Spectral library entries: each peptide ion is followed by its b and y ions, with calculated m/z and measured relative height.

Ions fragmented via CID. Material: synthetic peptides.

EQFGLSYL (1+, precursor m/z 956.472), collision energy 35
382.197:2 y(3)
405.177:6 b(3)
462.198:3 b(4)
495.281:3 y(4)
552.303:9 y(5)
575.282:30 b(5)
662.314:38 b(6)
699.371:68 y(6)
825.378:100 b(7)
827.430:4 y(7)

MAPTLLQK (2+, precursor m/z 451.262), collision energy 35
203.085:14 b(2)
251.173:1 y(4)²⁺
350.224:100 y(6)²⁺
385.742:2 y(7)²⁺
602.387:1 y(5)
699.440:52 y(6)
755.412:1 b(7)
770.477:4 y(7)

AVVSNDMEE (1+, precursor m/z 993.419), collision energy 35
408.144:2 y(3)
471.256:4 b(5)
523.170:4 y(4)
586.283:19 b(6)
637.213:13 y(5)
717.324:29 b(7)
724.245:69 y(6)
823.314:60 y(7)
846.366:100 b(8)

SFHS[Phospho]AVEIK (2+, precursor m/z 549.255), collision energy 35
235.108:5 b(2)
244.658:3 y(4)²⁺
260.197:48 y(2)
270.086:5 b(4)²⁺
280.176:1 y(5)²⁺
305.605:1 b(5)²⁺
355.139:7 b(6)²⁺
363.675:5 y(6)²⁺
372.167:14 b(3)
389.239:23 y(3)
419.660:4 b(7)²⁺
432.205:100 y(7)²⁺
476.202:8 b(8)²⁺
488.308:8 y(4)
505.739:19 y(8)²⁺
559.345:8 y(5)
610.202:6 b(5)
709.271:21 b(6)
726.343:23 y(6)
838.313:35 b(7)
863.402:10 y(7)
951.397:17 b(8)